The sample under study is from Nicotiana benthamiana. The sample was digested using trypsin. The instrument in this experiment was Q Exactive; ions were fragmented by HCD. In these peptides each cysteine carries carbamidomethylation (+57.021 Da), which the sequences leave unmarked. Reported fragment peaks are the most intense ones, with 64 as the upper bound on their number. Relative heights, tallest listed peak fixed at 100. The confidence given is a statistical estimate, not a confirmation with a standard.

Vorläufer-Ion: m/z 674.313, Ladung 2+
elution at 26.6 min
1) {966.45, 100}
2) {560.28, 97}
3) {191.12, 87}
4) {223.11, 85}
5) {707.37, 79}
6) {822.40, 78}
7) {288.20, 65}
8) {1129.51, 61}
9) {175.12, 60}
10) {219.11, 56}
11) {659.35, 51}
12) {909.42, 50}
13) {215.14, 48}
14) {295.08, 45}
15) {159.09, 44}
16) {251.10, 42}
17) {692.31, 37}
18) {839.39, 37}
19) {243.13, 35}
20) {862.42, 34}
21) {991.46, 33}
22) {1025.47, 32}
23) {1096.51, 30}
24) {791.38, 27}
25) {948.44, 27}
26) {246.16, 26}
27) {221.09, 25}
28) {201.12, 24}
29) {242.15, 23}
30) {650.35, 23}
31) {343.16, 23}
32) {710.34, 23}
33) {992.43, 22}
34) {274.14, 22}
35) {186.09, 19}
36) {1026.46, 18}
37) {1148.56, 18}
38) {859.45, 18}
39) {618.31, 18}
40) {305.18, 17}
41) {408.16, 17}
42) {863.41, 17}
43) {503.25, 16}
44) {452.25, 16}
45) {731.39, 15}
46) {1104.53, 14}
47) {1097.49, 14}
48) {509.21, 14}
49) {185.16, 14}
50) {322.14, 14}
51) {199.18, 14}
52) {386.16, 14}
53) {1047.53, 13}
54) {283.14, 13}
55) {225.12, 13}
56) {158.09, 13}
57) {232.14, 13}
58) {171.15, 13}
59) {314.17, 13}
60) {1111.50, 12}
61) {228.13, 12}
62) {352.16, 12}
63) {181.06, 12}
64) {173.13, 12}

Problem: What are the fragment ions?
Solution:
* 305.18 = y3+ +GTK
* 452.25 = y4+ +F
* 650.35 = y6+ +PT
* 707.37 = y7+ +G
* 822.40 = y8+ +N(deam)
* 909.42 = y9+ +S
* 966.45 = y10+ +G
* 1129.51 = y11+ +Y
* 219.11 = b2+ +AF
* 948.44 = y10-H2O+
* 1111.50 = y11-H2O+
* 191.12 = a2+

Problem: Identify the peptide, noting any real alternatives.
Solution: AFYGSN(deam)GPTFGTK (0.99)

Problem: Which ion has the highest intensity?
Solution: m/z 966.45 is due to y10+, that is, the last 10 residues (GSNGPTFGTK), charge 1+.

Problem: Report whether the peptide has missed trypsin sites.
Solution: None.

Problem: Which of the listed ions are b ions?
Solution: b2.